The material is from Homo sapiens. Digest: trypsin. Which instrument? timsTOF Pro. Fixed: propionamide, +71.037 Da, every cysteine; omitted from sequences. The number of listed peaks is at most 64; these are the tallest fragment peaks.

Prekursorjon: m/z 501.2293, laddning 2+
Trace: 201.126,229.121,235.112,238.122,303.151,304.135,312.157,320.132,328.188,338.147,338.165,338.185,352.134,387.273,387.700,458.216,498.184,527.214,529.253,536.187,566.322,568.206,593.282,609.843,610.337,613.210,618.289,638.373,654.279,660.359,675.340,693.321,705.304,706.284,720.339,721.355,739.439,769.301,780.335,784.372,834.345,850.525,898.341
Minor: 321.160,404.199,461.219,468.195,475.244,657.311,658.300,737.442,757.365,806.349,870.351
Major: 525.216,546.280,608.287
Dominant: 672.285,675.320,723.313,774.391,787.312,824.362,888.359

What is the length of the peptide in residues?
The peptide is 8 residues long.

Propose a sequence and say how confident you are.
1. ITDFGM(+15.99)CK: secure, 99%

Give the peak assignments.
- y2+, 321.16
- y3+, 468.20
- y4+, 525.22
- y5+, 672.29
- y6+, 787.31
- y7+, 888.36
- y2-H2O+, 303.15
- y2-NH3+, 304.14
- y3-CH4SO+, 404.20
- y4-CH4SO+, 461.22
- y5-CH4SO+, 608.29
- y6-CH4SO+, 723.31
- y6-H2O+, 769.30
- y7-CH4SO+, 824.36
- y7-H2O+, 870.35
- b3-H2O+, 312.16
- internal FGM(+15.99), 352.13
Probably co-isolated: DIVEAHYR/2 at m/z 501.76, with b3+ 328.19, y2+ 338.19, y3+ 475.24, y4+ 546.28, y5+ 675.32, y6+ 774.39